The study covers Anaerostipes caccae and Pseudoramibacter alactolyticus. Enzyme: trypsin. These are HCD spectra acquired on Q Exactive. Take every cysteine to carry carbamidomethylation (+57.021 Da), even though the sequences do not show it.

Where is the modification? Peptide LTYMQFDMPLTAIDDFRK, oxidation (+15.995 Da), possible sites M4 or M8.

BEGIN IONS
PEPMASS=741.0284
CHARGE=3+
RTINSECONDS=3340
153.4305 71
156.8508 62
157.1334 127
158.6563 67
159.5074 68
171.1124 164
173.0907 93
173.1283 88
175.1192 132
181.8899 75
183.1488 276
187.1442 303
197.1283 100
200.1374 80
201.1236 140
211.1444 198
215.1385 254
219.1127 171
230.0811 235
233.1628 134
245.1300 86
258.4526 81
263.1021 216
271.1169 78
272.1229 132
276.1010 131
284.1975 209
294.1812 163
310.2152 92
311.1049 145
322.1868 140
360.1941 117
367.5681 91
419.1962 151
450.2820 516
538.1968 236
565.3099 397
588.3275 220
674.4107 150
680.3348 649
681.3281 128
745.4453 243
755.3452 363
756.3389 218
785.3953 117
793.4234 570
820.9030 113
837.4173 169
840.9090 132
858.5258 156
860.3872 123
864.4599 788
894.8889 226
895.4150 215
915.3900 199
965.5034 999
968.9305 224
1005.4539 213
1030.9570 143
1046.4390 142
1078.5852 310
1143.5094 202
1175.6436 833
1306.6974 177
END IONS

A modification at M4 accounts for b7 at 915.3900 and y11 at 1306.6974, whereas one at M8 does not. The residue carrying it is M4: LTYM(ox)QFDMPLTAIDDFRK.

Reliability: 95%
Labelled peaks: y3 (450.2820), y4 (565.3099), y5 (680.3348), y6 (793.4234), y7 (864.4599), y8 (965.5034), y9 (1078.5852), y10 (1175.6436), y10^2+ (588.3275), y11 (1306.6974), b2 (215.1385), b7 (915.3900), b8 (1046.4390), b2-18 (197.1283), b3-18 (360.1941), a2 (187.1442), TA internal (173.0907), PL-28 internal (183.1488), PL internal (211.1444), FD internal (263.1021), M(ox)Q internal (276.1010), YM(ox) internal (311.1049), M(ox)QFD internal (538.1968)